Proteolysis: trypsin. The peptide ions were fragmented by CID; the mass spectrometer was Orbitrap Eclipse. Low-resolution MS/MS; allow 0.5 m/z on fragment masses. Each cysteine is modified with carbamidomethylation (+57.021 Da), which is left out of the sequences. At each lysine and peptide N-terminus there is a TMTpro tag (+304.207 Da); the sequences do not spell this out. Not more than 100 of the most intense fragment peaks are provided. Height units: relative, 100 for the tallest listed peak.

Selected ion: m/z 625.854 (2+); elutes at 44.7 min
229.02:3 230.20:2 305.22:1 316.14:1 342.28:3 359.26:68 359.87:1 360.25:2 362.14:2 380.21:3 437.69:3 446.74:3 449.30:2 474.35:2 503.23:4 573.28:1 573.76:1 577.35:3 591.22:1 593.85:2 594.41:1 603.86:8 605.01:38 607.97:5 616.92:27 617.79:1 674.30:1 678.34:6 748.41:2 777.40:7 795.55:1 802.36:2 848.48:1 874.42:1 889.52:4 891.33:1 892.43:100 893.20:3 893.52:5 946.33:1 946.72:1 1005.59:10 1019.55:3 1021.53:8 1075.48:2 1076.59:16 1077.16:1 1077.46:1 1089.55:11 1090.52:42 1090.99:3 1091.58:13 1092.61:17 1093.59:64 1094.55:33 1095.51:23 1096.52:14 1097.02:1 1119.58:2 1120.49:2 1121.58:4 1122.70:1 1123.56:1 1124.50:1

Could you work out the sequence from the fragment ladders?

Given a precursor m/z of 625.854 and a charge of 2+, the neutral mass equals 1249.693 Da.

From a start of water plus a proton (19.018), the y ions read from the C-terminal end:
y? 359.26: +340.24 = a gap, left open
y? 474.35: +115.09 = D
y? 889.52: +415.17 = a gap, left open
Subtract the last y ion from the whole peptide (MH+): 361.18 = G with the terminal +304.21

b ladder (N-terminus first), start = proton (1.007):
b1 362.14: +361.13 = G with the terminal +304.21
b2 449.30: +87.16 = S
b3 577.35: +128.05 = Q
b4 678.34: +100.99 = T
b5 777.40: +99.06 = V
b6 892.43: +115.03 = D
b7 1005.59: +113.16 = L/I
b8 1076.59: +71.00 = A
How far from the last b ion to MH+ minus water? 156.10 = R

This spectrum was matched to GSQTVDIAR, which has a computed mass of 1249.695 Da. Note that the steps do not separate L from I.

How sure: 99%
Peak assignments:
- 892.43: b6
- 359.26: y3
- 616.92: precursor-H2O++
- 1076.59: b8
- 1005.59: b7
- 777.40: b5
- 678.34: b4
- 889.52: y8
- 577.35: b3
- 342.28: y3-NH3
- 474.35: y4
- 362.14: b1
- 449.30: b2